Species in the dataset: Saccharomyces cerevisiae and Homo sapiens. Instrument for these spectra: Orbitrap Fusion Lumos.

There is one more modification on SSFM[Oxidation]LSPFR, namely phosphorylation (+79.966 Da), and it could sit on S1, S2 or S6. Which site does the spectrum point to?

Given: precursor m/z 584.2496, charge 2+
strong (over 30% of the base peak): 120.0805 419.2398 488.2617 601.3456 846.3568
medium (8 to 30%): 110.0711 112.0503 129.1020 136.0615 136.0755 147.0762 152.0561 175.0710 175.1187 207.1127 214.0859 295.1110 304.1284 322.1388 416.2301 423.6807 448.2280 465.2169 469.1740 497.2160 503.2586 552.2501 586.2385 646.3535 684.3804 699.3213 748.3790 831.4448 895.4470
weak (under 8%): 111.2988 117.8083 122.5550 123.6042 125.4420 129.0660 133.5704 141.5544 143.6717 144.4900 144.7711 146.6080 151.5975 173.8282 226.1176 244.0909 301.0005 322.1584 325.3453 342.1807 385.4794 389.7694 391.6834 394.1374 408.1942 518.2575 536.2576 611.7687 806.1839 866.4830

S6 accounts for y4 at 586.2385, y5 at 699.3213 and y6 at 846.3568, which S2 cannot do. A modification at S6 accounts for y4 at 586.2385, y5 at 699.3213 and y6 at 846.3568, whereas one at S1 does not. The location is S6: SSFM[Oxidation]LS[Phospho]PFR.

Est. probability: 99%
Annotated peaks:
120.0805  imm F
147.0762  a2
175.0710  b2
175.1187  y1
295.1110  int(FM[Oxidation])
304.1284  b3-H2O
322.1388  b3
391.6834  y6-CH4SO(2+)
408.1942  int(FM[Oxidation]L)
419.2398  y3
423.6807  y6(2+)
448.2280  y7-H3PO4(2+)
465.2169  y7-CH4SO(2+)
469.1740  b4
488.2617  y4-H3PO4
497.2160  y7(2+)
518.2575  b5-CH4SO
552.2501  precursor-CH4SO(2+)
586.2385  y4
601.3456  y5-H3PO4
699.3213  y5
748.3790  y6-H3PO4
846.3568  y6
895.4470  y7-H3PO4